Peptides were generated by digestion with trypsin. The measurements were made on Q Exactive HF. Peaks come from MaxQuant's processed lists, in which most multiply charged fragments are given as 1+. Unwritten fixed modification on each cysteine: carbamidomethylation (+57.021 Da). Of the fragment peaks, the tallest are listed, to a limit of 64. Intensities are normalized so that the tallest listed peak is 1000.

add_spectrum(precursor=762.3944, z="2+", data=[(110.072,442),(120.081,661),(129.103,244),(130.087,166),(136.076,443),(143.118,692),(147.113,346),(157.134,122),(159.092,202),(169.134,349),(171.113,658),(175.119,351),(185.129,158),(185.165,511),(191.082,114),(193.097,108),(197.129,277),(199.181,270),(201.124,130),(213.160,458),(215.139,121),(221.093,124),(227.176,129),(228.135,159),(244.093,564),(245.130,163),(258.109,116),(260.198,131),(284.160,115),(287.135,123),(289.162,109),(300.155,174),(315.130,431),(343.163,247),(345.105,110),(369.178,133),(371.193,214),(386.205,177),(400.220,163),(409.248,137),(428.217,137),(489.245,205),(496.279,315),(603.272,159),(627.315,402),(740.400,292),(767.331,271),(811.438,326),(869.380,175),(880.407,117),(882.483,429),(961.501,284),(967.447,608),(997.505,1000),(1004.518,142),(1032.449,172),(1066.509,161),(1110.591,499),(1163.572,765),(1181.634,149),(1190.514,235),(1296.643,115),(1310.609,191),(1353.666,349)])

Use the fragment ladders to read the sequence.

With a charge of 2+, the precursor at m/z 762.3944 amounts to 1522.774 Da as a neutral molecule.

y series, reading in from the C-terminus, initial value water plus a proton (19.018):
y1 147.113: +128.095 = K
y3 409.248: +262.135 = perhaps V + Y (order unknown)
y4 496.279: +87.031 = S
y5 627.315: +131.036 = M
y6 740.400: +113.085 = L/I
y7 811.438: +71.038 = A
y8 882.483: +71.045 = A
y9 997.505: +115.022 = D
y10 1110.591: +113.086 = L/I
y11 1181.634: +71.043 = A
y12 1296.643: +115.009 = D
y13 1353.666: +57.023 = G
Gap between the last y ion and the whole peptide (MH+): 170.12 = perhaps A + V, or G + L/I (order unknown)

Starting from a proton (1.007), the b series reads from the N-terminus:
b2 171.113: +170.106 = perhaps A + V, or G + L/I (order unknown)
b3 228.135: +57.022 = G
b4 343.163: +115.028 = D

The steps fix [gap 170.106]GDALDAALMS[gap 262.135]K, where a mass stands for residues that they leave open. Any L could be I.

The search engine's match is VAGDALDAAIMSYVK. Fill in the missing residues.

170.106 = VA (calculated 170.106)
262.135 = YV (calculated 262.132)
Whole peptide: calculated 1522.770 Da, measured 1522.774.

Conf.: 99%
Matched peaks:
- y1, 147.11
- y3, 409.25
- y4, 496.28
- y5, 627.32
- y6, 740.40
- y7, 811.44
- y8, 882.48
- y9, 997.51
- y10, 1110.59
- y11, 1181.63
- y12, 1296.64
- y13, 1353.67
- b2, 171.11
- b3, 228.14
- b4, 343.16
- y1-H2O, 129.10
- y1-NH3, 130.09
- a2, 143.12
- int(AGD), 244.09
- int(DAA), 258.11
- int(DAL), 300.16
- int(AGDA), 315.13
- int(ALDA), 371.19
- imm Y, 136.08